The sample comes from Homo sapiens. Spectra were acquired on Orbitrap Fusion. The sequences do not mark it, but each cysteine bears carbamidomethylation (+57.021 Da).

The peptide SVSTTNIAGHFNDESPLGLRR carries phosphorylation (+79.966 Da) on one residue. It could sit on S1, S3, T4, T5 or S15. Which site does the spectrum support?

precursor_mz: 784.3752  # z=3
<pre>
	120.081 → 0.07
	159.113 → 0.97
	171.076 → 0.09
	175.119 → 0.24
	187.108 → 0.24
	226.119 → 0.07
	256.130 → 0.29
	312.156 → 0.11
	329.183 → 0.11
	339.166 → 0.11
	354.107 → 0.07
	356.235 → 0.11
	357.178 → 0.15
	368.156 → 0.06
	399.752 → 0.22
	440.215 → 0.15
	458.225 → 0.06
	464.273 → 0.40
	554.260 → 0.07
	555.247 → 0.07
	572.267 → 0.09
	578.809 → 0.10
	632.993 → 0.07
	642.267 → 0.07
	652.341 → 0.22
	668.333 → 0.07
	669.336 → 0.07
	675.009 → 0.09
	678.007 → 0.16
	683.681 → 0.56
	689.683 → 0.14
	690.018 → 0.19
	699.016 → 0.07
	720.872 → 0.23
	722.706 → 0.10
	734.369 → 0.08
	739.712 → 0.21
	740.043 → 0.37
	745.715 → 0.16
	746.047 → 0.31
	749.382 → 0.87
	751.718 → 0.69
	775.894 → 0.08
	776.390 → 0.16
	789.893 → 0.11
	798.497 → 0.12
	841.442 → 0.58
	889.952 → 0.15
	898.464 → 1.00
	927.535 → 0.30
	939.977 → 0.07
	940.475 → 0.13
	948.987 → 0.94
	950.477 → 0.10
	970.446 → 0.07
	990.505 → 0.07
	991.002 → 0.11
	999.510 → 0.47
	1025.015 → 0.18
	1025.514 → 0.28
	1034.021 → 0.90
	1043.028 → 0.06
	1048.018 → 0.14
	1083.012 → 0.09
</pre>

Take b3 at 354.107 and y18(2+) at 999.510: this evidence fits S3 and not T4. Checked against b2 at 187.108 and y19(2+) at 1083.012: S3 fits, no fit for S1. Modification at S3 explains b3 at 354.107, y17(2+) at 948.987 and y18(2+) at 999.510; modification at T5 does not. Site: S3. Peptide: SVS[Phospho]TTNIAGHFNDESPLGLRR.

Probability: 95%
Fragment ions:
imm. F 120.08
a2 159.11
y1 175.12
b2 187.11
b3-H3PO4 256.13
int(TNI) 329.18
b3 354.11
y6(2+) 356.24
b4-H3PO4 357.18
y7(2+) 399.75
b5-H3PO4 458.23
y8(2+) 464.27
b6-H3PO4 572.27
y10(2+) 578.81
y11(2+) 652.34
y12(2+) 720.87
y13(2+) 749.38
prec-H3PO4(3+) 751.72
y14-H2O(2+) 775.89
y14-NH3(2+) 776.39
y7 798.50
y15(2+) 841.44
y16-NH3(2+) 889.95
y16(2+) 898.46
y8 927.54
y17-H2O(2+) 939.98
y17-NH3(2+) 940.48
y17(2+) 948.99
b10-H3PO4 950.48
y18-H2O(2+) 990.51
y18-NH3(2+) 991.00
y18(2+) 999.51
y19-H3PO4(2+) 1034.02
y19(2+) 1083.01